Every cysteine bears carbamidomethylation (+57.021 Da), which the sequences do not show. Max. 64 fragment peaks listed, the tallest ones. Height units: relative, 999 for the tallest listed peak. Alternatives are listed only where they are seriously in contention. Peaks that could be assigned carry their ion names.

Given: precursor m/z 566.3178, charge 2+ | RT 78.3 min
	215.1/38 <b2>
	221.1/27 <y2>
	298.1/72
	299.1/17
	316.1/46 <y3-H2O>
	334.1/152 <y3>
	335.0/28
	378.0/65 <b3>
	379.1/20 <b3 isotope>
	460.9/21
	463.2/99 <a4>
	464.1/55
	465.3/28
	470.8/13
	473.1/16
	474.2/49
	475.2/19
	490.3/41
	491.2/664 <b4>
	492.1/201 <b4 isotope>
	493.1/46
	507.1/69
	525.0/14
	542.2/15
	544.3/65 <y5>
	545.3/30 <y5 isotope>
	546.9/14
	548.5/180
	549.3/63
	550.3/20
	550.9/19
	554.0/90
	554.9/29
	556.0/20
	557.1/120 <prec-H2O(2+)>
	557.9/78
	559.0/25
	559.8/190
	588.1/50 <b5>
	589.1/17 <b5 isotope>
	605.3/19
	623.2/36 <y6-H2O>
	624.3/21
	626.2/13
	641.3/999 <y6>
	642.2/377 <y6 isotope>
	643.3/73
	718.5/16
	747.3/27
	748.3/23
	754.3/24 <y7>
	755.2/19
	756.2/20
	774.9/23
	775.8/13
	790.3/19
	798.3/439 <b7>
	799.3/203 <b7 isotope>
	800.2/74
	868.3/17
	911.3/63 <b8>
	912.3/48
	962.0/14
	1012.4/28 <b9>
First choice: VDYLPPILTT (0.99)
Mods: none | Chemical formula: C54H86N10O16 | Theoretical neutral mass: 1130.6223 Da | Precursor mass error: -1.1 ppm | Bonds covered: 7 of 9 | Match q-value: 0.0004

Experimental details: Protein cleavage by trypsin. Fragmentation was done with CID. Expect fragment mass errors of up to 0.5 m/z.